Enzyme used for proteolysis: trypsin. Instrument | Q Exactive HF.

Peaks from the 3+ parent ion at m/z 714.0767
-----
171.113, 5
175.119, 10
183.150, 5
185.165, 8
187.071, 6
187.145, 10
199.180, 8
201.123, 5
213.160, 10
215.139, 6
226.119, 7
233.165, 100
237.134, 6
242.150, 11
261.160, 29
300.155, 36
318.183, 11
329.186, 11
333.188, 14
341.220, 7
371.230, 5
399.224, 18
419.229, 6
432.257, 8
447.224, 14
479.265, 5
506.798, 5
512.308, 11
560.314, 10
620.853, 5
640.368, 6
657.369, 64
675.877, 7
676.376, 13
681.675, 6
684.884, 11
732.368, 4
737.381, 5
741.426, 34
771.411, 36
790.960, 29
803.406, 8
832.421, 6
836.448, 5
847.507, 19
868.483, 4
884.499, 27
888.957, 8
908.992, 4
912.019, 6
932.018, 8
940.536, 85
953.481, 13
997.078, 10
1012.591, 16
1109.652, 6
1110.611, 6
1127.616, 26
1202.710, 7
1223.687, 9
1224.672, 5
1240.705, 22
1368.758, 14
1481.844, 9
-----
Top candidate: FLGEIVLQLDKLNPQVASR [0.99]
Theoretical neutral mass: 2139.2052 Da
Precursor error: +1.4 ppm
Intensity explained: 84%
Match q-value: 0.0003
Order not shown by the fragments: A17-S18
Annotated peaks:
175.119: y1
333.188: y3
432.257: y4
657.369: y6
329.186: y6 2+
771.411: y7
884.499: y8
1012.591: y9
506.798: y9 2+
1127.616: y10
1240.705: y11
620.853: y11 2+
1368.758: y12
684.884: y12 2+
1481.844: y13
741.426: y13 2+
847.507: y15 2+
912.019: y16 2+
940.536: y17 2+
997.078: y18 2+
261.160: b2
318.183: b3
447.224: b4
560.314: b5
790.960: b14 2+
1223.687: y11-NH3
675.877: y12-H2O 2+
676.376: y12-NH3 2+
932.018: y17-NH3 2+
1110.611: b10-H2O
233.165: a2
419.229: a4
171.113: internal LG
185.165: internal IV-CO
187.071: internal GE
213.160: internal IV
226.119: internal PQ
242.150: internal LQ
300.155: internal LGE
341.220: internal VLQ
399.224: internal GEIV